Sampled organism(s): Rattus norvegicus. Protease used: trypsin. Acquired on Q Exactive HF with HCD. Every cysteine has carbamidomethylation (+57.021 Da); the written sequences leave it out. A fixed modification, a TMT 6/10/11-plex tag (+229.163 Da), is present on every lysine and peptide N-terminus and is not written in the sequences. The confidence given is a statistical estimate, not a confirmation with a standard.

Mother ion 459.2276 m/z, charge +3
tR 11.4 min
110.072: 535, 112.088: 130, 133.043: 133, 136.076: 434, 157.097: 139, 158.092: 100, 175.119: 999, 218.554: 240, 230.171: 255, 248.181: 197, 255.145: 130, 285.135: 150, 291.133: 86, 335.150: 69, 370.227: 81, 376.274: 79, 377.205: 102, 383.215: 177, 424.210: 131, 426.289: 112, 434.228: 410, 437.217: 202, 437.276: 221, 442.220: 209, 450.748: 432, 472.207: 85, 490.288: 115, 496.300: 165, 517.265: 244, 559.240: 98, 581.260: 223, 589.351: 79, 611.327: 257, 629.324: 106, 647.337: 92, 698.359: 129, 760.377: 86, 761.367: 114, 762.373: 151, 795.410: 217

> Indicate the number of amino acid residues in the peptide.
The peptide has 10 residues.

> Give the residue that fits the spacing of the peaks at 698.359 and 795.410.
Taking the difference yields 97.051, in agreement with proline (P), residue mass 97.053.

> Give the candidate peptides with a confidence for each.
M[+15.9949]GM[+15.9949]PSDLAHR (0.99)

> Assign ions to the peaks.
175.119	y1
383.215	y3
496.300	y4
611.327	y5
698.359	y6
795.410	y7
377.205	b1
434.228	b2
581.260	b3
158.092	y1-NH3
370.227	b2-CH4SO
517.265	b3-CH4SO
437.217	int. DLAH
110.072	imm(H)
112.088	imm(R-NH3)
230.171	intact tag

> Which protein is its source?
Pyrroline-5-carboxylate reductase 3 (Pycr3, Q5PQJ6), residues 198 to 207.

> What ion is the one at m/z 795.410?
The signal at m/z 795.410 corresponds to y7, namely the last 7 residues (PSDLAHR), charge 1+.